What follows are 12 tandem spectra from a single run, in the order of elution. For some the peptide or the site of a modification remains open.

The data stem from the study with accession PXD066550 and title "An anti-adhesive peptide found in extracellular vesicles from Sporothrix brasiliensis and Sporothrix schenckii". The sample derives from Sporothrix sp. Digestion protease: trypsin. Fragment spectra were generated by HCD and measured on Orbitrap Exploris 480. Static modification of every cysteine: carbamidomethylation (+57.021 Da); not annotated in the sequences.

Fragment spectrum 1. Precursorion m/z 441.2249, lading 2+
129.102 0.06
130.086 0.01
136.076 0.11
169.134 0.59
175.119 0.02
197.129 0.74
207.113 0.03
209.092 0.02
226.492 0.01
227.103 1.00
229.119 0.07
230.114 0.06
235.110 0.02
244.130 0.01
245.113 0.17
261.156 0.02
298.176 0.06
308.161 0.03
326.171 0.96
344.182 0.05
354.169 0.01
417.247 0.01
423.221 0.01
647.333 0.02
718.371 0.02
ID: YATEGVNK
Match probability: 90%
Not ruled out: none
Modifications: none
Error: +7.0 ppm
Explained intensity: 9%
Bonds covered: 4 of 7
Measured neutral mass: 880.435 Da
Assigned peaks:
129.102: y_1-18
130.086: y_1-17
136.076: imm Y
207.113: a_2
235.110: b_2
244.130: y_2-17
261.156: y_2
308.161: a_3
417.247: y_4
647.333: y_6
718.371: y_7

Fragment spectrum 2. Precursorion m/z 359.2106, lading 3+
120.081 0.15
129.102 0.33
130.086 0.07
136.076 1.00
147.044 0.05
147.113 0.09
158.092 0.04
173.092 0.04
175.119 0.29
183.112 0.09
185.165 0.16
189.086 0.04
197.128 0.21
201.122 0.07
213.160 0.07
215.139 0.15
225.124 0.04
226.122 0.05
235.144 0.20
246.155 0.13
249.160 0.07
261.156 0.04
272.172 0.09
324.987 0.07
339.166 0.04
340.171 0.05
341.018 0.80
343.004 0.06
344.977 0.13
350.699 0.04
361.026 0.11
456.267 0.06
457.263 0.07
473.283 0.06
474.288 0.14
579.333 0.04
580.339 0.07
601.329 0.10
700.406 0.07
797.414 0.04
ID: YVLVKDPNK
Match probability: 95%
Not ruled out: none
Modifications: none
Error: +2.4 ppm
Explained intensity: 36%
Bonds covered: 4 of 8
Measured neutral mass: 1074.610 Da
Assigned peaks:
129.102: y_1-18
130.086: y_1-17
136.076: imm Y
147.113: y_1
235.144: a_2
261.156: y_2
350.699: y_6^2+
601.329: y_5
700.406: y_6

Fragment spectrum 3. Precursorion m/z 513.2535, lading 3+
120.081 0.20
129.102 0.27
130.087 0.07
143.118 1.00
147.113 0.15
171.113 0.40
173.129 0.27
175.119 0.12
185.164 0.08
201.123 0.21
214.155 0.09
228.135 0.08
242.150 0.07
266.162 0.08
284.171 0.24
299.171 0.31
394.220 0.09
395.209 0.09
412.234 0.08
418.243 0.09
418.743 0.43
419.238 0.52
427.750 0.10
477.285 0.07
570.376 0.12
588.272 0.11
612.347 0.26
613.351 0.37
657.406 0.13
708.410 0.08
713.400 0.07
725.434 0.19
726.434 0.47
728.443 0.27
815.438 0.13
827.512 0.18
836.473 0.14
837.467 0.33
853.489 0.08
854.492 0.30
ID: LSKPQNFADM[+15.9949]QSR
Match probability: 65%
Not ruled out: none
Measured neutral mass: 1536.739 Da
Assigned peaks:
120.081: imm F
173.129: a_2
175.119: y_1
201.123: b_2
588.272: y_5-64
815.438: b_7

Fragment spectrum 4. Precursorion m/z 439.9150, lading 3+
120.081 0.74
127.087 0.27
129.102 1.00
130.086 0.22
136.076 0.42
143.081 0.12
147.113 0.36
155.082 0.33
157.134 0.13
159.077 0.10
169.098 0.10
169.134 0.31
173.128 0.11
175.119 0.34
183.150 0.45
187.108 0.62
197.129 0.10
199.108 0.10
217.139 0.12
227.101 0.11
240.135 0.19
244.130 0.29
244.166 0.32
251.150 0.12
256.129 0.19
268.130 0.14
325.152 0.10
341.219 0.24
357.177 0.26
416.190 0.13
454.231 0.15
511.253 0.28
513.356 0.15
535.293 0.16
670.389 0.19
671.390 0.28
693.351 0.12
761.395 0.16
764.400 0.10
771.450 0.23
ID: QYAAIGGGSPIRK
Match probability: 90%
Not ruled out: none
Modifications: none
Error: +2.3 ppm
Explained intensity: 25%
Bonds covered: 3 of 12
Measured neutral mass: 1316.723 Da
Assigned peaks:
129.102: y_1-18
130.086: y_1-17
136.076: imm Y
147.113: y_1
416.190: b_4-18
513.356: y_4
771.450: y_8

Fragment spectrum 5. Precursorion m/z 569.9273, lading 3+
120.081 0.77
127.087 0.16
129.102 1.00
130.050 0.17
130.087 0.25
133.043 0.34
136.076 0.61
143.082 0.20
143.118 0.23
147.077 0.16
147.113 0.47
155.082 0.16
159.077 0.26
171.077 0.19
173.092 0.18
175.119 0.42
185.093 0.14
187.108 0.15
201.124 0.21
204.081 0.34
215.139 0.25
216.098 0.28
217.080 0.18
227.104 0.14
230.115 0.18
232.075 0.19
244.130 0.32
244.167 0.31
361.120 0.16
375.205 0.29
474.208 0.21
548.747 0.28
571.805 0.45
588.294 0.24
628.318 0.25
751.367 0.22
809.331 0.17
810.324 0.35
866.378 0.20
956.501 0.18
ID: CAEVSGCGPWTKPMK
Match probability: 90%
Not ruled out: none
Modifications: only the fixed ones
Error: +1.3 ppm
Explained intensity: 27%
Bonds covered: 4 of 14
Measured neutral mass: 1706.760 Da
Assigned peaks:
129.102: y_1-18
130.087: y_1-17
133.043: a_1
147.113: y_1
204.081: a_2
232.075: b_2
361.120: b_3
375.205: y_3

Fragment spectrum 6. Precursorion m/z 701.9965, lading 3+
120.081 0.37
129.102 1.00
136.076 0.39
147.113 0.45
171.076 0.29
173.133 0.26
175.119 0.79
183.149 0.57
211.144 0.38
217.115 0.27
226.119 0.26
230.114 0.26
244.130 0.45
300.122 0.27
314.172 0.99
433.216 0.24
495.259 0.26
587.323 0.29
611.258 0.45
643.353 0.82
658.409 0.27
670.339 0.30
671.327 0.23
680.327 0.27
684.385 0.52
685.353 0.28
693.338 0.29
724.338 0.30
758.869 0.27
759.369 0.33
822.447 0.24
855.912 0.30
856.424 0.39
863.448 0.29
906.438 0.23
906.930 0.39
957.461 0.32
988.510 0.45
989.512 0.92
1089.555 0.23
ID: HAAEMAINQM[+15.9949]QGYPIGNSR
Match probability: 90%
Not ruled out: none
Modifications: oxidation on M10
Error: +2.4 ppm
Explained intensity: 22%
Bonds covered: 6 of 18
Measured neutral mass: 2102.968 Da
Assigned peaks:
136.076: imm Y
175.119: y_1
217.115: y_4^2+
433.216: y_4
611.258: b_6
643.353: y_6
724.338: b_7
863.448: y_8

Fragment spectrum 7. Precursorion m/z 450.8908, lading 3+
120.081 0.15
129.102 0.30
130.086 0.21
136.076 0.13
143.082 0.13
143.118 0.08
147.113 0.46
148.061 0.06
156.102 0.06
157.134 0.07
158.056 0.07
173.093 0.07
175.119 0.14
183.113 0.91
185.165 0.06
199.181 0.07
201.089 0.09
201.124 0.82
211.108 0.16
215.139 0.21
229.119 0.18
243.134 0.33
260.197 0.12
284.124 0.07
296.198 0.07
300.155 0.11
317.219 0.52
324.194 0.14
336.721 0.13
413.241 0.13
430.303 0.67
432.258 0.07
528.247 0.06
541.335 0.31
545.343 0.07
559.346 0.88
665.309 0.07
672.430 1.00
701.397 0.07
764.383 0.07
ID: AAAEMLVHSYMK
Match probability: 90%
Not ruled out: none
Modifications: none
Error: +2.5 ppm
Explained intensity: 15%
Bonds covered: 5 of 11
Measured neutral mass: 1349.651 Da
Assigned peaks:
129.102: y_1-18
130.086: y_1-17
136.076: imm Y
143.082: b_2
147.113: y_1
528.247: y_4
665.309: y_5
764.383: y_6

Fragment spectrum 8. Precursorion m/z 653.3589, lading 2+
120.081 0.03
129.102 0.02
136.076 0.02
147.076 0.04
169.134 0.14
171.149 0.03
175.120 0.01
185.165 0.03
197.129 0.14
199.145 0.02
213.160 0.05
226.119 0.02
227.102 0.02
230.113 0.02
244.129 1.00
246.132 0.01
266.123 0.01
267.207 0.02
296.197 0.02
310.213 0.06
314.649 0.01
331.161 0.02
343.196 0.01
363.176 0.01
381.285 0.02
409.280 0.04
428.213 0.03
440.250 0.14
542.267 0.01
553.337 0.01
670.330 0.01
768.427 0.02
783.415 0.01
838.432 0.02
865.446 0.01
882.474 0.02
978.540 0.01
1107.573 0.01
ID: VVELTQSLGTMK
Match probability: 90%
Not ruled out: none
Modifications: none
Error: +1.7 ppm
Explained intensity: 5%
Bonds covered: 3 of 11
Measured neutral mass: 1304.703 Da
Assigned peaks:
129.102: y_1-18
171.149: a_2
199.145: b_2
865.446: y_8
978.540: y_9
1107.573: y_10

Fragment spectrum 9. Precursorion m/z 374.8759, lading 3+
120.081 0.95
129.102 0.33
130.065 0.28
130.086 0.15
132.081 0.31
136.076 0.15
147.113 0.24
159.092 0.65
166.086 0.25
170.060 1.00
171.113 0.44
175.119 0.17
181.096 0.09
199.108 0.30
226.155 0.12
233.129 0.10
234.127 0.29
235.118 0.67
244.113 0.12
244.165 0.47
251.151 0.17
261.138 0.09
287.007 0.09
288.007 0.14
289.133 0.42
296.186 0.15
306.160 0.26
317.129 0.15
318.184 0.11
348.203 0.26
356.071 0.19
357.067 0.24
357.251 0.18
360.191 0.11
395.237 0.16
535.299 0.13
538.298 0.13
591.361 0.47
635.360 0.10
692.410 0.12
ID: WFPTPHLPK
Match probability: 99%
Not ruled out: none
Modifications: none
Error: +3.3 ppm
Explained intensity: 42%
Bonds covered: 6 of 8
Measured neutral mass: 1121.606 Da
Assigned peaks:
120.081: imm F
129.102: y_1-18
130.086: y_1-17
147.113: y_1
159.092: imm W
226.155: y_2-18
244.165: y_2
296.186: y_5^2+
306.160: a_2
348.203: PHL internal
357.251: y_3
395.237: y_7^2+
591.361: y_5
692.410: y_6

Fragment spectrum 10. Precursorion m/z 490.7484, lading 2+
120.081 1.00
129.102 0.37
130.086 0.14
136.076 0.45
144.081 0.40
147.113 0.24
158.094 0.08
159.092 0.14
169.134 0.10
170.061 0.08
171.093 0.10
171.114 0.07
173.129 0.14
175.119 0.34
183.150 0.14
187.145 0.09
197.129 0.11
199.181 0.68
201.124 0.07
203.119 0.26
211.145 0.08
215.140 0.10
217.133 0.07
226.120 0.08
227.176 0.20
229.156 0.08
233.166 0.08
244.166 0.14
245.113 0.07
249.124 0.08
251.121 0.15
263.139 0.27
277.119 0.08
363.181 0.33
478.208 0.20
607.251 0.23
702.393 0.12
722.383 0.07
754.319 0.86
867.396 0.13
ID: LLFEDMGR
Match probability: 99%
Not ruled out: none
Modifications: none
Error: +2.6 ppm
Explained intensity: 50%
Bonds covered: 6 of 7
Measured neutral mass: 979.482 Da
Assigned peaks:
120.081: imm F
158.094: y_1-17
175.119: y_1
199.181: a_2
227.176: b_2
249.124: FE-28 internal
277.119: FE internal
363.181: y_3
478.208: y_4
607.251: y_5
754.319: y_6
867.396: y_7

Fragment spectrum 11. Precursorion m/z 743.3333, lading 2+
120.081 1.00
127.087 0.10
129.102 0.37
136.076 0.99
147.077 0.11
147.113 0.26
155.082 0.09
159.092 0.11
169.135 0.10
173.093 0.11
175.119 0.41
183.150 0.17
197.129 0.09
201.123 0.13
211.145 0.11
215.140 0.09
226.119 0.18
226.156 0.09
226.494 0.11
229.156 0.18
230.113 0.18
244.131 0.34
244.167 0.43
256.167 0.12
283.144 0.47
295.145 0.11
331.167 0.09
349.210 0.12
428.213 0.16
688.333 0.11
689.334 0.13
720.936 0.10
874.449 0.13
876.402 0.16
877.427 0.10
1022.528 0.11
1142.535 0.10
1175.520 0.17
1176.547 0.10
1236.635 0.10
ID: YFDDCLDEALPK
Match probability: 90%
Not ruled out: none
Modifications: only the fixed ones
Error: +1.8 ppm
Explained intensity: 50%
Bonds covered: 3 of 11
Measured neutral mass: 1484.652 Da
Assigned peaks:
120.081: imm F
129.102: y_1-18
136.076: imm Y
147.113: y_1
183.150: LP-28 internal
211.145: LP internal
226.156: y_2-18
244.167: y_2
283.144: a_2
1175.520: y_10

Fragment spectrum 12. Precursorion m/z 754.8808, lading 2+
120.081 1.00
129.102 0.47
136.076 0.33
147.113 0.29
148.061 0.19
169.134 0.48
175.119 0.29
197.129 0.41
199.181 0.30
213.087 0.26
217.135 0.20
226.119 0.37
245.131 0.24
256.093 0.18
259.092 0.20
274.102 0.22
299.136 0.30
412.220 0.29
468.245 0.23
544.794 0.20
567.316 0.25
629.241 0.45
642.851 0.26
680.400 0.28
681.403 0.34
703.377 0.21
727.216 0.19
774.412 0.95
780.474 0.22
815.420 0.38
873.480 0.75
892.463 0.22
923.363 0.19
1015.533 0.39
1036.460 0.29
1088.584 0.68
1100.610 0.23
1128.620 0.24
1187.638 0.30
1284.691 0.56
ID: ESGFPVEDISSITK
Match probability: 90%
Not ruled out: none
Modifications: none
Error: +4.3 ppm
Explained intensity: 24%
Bonds covered: 4 of 13
Measured neutral mass: 1507.747 Da
Assigned peaks:
120.081: imm F
129.102: y_1-18
147.113: y_1
256.093: b_3-18
274.102: b_3
544.794: y_10^2+
892.463: y_8
1088.584: y_10